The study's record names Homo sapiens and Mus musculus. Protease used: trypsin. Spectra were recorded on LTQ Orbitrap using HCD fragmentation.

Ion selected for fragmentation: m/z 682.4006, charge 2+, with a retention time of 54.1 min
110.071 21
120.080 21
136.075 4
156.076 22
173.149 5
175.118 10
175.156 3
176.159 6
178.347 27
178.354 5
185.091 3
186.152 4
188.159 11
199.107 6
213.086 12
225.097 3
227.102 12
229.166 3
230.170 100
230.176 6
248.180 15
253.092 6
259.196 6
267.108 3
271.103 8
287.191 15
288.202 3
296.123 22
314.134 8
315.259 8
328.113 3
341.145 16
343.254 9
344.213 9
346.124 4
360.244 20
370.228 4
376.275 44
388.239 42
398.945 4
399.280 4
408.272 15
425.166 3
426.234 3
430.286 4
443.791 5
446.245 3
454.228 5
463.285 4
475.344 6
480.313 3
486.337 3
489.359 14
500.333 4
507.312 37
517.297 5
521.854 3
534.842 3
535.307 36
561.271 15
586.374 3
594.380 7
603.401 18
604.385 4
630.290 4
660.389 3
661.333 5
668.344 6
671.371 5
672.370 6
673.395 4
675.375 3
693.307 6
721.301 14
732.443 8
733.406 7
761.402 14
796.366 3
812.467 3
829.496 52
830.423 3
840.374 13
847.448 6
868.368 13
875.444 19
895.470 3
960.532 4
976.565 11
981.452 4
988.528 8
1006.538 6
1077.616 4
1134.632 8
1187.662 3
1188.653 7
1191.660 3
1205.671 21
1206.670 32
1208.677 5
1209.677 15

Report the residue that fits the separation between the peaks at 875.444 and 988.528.
The distance between the peaks is 113.084, which fits the residue mass of leucine or isoleucine (L/I), 113.084.

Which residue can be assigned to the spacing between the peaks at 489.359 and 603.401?
The step is 114.042; asparagine (N) has residue mass 114.043 and matches it.

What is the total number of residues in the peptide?
It contains 8 residues.

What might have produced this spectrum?
(tmt)-GTFPENLK(tmt)
Probability correct: 99%

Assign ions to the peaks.
120.080 imm. F | 230.170 intact tag | 259.196 a(1)+ | 287.191 b(1)+ | 341.145 int. PEN | 360.244 a(2)+ | 370.228 b(2)-H2O+ | 376.275 y(1)+ | 388.239 b(2)+ | 454.228 int. PENL | 489.359 y(2)+ | 507.312 a(3)+ | 517.297 b(3)-H2O+ | 535.307 b(3)+ | 586.374 y(3)-NH3+ | 603.401 y(3)+ | 673.395 prec-H2O++ | 732.443 y(4)+ | 733.406 a(5)+ | 761.402 b(5)+ | 812.467 y(5)-NH3+ | 829.496 y(5)+ | 847.448 a(6)+ | 875.444 b(6)+ | 960.532 a(7)+ | 976.565 y(6)+ | 988.528 b(7)+ | 1077.616 y(7)+

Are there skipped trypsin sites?
None present.

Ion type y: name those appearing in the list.
y1, y2, y3, y4, y5, y6 and y7.

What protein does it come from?
H-2 class II histocompatibility antigen gamma chain (Cd74, P04441, Mus musculus), residues 142 to 149.